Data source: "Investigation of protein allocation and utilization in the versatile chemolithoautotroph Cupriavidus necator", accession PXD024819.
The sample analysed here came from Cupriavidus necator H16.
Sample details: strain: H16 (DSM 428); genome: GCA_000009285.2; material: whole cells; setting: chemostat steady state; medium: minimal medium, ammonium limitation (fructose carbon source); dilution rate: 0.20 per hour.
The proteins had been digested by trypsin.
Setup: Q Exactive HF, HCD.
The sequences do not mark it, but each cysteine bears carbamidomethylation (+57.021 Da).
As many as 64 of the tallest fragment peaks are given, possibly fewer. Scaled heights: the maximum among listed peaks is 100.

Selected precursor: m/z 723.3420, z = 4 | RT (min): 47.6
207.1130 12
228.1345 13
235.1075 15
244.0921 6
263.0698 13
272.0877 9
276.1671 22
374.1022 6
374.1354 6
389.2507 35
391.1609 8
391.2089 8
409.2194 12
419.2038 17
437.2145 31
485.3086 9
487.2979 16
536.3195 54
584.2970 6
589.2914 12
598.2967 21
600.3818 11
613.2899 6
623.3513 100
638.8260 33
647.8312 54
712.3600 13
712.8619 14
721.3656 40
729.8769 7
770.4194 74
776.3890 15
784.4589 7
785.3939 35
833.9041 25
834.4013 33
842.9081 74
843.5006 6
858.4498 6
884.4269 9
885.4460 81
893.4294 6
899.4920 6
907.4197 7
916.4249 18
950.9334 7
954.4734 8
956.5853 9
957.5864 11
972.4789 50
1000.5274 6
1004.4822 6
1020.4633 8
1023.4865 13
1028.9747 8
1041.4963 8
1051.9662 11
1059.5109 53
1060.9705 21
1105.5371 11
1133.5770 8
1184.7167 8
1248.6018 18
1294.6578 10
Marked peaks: 276.1671 (y2 +TR), 389.2507 (y3 +I), 536.3195 (y4 +F), 623.3513 (y5 +S), 770.4194 (y6 +F), 885.4460 (y7 +D), 972.4789 (y8 +S), 1059.5109 (y9 +S), 437.2145 (b4), 598.2967 (b10^2), 1294.6578 (b11 +V), 647.8312 (b11^2), 721.3656 (b12^2 +F), 785.3939 (b13^2 +Q), 842.9081 (b14^2 +D), 916.4249 (b15^2 +M[Oxidation]), 1060.9705 (b18^2 +SSD), 954.4734 (y8-18), 1041.4963 (y9-18), 419.2038 (b4-18), 589.2914 (b10-18^2), 638.8260 (b11-18^2), 712.3600 (b12-18^2), 776.3890 (b13-18^2), 833.9041 (b14-18^2), 834.4013 (b14-17^2), 907.4197 (b15-18^2), 950.9334 (b16-18^2), 1051.9662 (b18-18^2), 409.2194 (a4), 207.1130 (int. FS-28), 235.1075 (int. FS), 244.0921 (int. QD), 263.0698 (int. DM[Oxidation]), 391.1609 (int. FQD), 712.8619 (b12-18^2 13C)
Sequence: EGIHPNYREVVFQDM[Oxidation]SSDFSFITR - 0.99
Mods: oxidation on M15 | Formula: C128H188N34O41S | Species: Cupriavidus necator | Observed mass: 2889.339 Da